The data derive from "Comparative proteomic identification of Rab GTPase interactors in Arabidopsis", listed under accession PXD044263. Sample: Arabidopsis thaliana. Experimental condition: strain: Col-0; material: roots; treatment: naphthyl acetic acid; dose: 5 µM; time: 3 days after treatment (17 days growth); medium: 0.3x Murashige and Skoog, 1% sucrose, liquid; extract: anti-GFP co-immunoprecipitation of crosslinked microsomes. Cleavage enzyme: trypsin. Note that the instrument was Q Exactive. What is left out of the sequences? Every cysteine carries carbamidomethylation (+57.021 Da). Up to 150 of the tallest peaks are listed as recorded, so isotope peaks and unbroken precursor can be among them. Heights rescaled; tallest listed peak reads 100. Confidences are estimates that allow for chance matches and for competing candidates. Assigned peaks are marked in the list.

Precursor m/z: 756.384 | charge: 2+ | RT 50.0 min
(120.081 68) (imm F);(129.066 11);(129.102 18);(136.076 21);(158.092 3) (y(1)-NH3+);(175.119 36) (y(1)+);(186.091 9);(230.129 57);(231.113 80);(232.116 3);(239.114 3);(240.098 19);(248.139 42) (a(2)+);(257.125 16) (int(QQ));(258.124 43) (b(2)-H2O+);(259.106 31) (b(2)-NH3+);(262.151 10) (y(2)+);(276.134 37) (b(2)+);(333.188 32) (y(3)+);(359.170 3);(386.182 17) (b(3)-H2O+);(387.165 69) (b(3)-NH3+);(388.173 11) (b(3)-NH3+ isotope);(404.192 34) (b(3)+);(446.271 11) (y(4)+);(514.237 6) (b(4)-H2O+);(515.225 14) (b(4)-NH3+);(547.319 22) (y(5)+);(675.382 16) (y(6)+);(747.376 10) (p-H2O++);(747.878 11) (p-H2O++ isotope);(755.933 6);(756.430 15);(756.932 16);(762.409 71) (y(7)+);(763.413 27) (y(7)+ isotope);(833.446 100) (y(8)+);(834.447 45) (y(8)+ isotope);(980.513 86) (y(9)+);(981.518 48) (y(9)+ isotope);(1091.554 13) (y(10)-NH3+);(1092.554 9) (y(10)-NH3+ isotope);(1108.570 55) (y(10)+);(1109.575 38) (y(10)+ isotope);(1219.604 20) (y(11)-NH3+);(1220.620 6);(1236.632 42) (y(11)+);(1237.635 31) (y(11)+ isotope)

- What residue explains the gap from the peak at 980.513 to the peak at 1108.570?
  Subtraction gives 128.057, which matches the residue mass of glutamine (Q) (128.059).

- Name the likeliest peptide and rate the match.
  1. QFQQFASQTIASR, very strong

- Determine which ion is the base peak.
  m/z 833.446 corresponds to y(8)+, i.e. the last 8 residues (ASQTIASR), charge 1+.

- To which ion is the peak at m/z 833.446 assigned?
  It is y(8)+ at m/z 833.446: the last 8 residues (ASQTIASR), charge 1+.